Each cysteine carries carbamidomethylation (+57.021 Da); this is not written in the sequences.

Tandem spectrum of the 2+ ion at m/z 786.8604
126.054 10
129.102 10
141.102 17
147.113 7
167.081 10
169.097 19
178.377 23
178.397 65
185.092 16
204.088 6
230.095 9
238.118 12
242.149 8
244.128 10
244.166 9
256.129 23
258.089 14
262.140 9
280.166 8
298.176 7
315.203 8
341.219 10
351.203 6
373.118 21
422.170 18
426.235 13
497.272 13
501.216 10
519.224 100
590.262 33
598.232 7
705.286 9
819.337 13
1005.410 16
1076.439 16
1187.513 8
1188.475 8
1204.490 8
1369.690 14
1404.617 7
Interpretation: APSLQAWNDAPCDK, 99%
PTMs: only the fixed ones
Elemental formula: C67H101N19O23S
Theoretical neutral mass: 1571.7038 Da
Mass error: +1.5 ppm
Explained intensity: 73%
Neutral mass: 1571.706 Da
Identified fragments: {"147.113": "y1", "262.140": "y2", "422.170": "y3", "519.224": "y4", "590.262": "y5", "705.286": "y6", "819.337": "y7", "1005.410": "y8", "1076.439": "y9", "1204.490": "y10", "1404.617": "y12", "169.097": "b2", "256.129": "b3", "497.272": "b5", "129.102": "y1-H2O", "244.128": "y2-H2O", "501.216": "y4-H2O", "238.118": "b3-H2O", "351.203": "b4-H2O", "141.102": "a2", "167.081": "PS-H2O internal", "185.092": "PS internal", "230.095": "PC-CO internal", "242.149": "LQ internal", "258.089": "PC internal", "280.166": "PSL-H2O internal", "298.176": "PSL internal", "373.118": "PCD internal", "426.235": "PSLQ internal"}

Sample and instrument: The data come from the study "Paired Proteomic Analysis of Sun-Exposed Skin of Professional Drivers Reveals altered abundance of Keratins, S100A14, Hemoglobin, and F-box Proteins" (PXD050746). The sample under study is from Homo sapiens. Sample details: material: facial skin (microdermabrasion sample). For digestion, trypsin was used. The peptide ions were fragmented by HCD; the mass spectrometer was Orbitrap Fusion Lumos.